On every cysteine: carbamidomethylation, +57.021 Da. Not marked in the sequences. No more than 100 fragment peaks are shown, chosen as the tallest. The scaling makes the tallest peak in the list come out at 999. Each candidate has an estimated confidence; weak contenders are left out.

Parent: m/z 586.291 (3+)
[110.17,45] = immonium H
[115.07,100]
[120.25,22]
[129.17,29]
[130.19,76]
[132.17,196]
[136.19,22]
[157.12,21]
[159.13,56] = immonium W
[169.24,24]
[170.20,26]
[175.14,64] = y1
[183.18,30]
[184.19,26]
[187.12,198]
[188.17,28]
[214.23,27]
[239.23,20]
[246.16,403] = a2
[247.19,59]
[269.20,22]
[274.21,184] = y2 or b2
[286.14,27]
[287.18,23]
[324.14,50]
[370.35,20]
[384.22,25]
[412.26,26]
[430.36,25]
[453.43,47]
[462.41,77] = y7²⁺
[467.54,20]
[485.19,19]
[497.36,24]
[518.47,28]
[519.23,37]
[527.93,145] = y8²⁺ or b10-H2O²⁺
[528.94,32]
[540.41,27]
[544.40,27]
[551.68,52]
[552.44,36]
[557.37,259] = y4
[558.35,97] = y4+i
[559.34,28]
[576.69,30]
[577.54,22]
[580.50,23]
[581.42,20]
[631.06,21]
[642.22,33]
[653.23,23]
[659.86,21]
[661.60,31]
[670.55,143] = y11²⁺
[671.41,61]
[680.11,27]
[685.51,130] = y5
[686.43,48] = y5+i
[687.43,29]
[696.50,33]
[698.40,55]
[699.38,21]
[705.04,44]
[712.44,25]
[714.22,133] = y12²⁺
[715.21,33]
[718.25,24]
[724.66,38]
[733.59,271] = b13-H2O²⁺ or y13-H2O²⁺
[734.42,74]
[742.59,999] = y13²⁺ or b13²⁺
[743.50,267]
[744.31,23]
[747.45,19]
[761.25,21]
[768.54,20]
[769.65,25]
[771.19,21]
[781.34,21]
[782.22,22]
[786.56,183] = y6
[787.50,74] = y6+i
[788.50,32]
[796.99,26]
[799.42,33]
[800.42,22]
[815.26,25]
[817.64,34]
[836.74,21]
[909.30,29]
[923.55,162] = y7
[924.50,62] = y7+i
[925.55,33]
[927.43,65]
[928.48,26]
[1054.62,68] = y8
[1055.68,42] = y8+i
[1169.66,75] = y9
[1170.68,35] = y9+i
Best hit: SWGSGLDMHTKPWVR 98%
PTMs: none | Molecular formula: C79H117N23O21S | Theoretical neutral mass: 1755.8515 Da | Explained intensity: 56% | Cleavages seen: 9 of 14 | Taxon: Homo sapiens | Cleavage: one end was not made by the enzyme | Stretches of unproven order: S1-G3, G5-L6, P12-V14

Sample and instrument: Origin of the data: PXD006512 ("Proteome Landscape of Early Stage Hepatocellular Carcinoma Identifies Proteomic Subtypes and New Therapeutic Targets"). This one is from Homo sapiens. Enzymatic digestion was performed using trypsin. Acquisition: HCD on Orbitrap Fusion. The fragment scans are low resolution (about ±0.5 m/z).